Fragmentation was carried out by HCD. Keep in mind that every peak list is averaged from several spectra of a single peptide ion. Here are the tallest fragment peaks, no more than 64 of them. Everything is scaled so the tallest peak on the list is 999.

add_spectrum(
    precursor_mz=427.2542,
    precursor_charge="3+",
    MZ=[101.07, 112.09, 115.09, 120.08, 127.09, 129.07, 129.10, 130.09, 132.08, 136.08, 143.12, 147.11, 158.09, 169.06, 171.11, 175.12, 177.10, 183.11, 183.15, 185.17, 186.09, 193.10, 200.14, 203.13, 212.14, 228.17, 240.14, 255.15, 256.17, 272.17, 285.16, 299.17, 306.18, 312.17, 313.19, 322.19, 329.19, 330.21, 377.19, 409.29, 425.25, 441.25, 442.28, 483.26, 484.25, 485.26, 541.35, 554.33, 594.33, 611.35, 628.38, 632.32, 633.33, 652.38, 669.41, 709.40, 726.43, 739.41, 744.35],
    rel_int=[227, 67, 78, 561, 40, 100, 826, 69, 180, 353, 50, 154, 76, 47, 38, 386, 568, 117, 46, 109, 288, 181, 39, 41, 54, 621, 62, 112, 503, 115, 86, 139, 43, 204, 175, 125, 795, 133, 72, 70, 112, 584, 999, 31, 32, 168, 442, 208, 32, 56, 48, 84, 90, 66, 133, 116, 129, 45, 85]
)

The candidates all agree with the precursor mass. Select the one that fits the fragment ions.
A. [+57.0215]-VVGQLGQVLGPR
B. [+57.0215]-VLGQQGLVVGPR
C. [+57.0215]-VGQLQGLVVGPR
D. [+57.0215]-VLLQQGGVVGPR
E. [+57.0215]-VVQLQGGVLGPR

Candidate A.

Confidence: 0.99
Ions assigned: 175.12: y1; 272.17: y2; 329.19: y3; 442.28: y4; 541.35: y5; 669.41: y6; 726.43: y7; 256.17: b2; 313.19: b3; 441.25: b4; 554.33: b5; 611.35: b6; 739.41: b7; 158.09: y1-NH3; 255.15: y2-NH3; 312.17: y3-NH3; 425.25: y4-NH3; 652.38: y6-NH3; 709.40: y7-NH3; 594.33: b6-NH3; 129.10: a1; 228.17: a2; 143.12: LG-CO internal; 171.11: LG internal; 186.09: GQ internal; 285.16: VGQ internal; 299.17: GQL internal; 101.07: imm Q; 112.09: imm R-NH3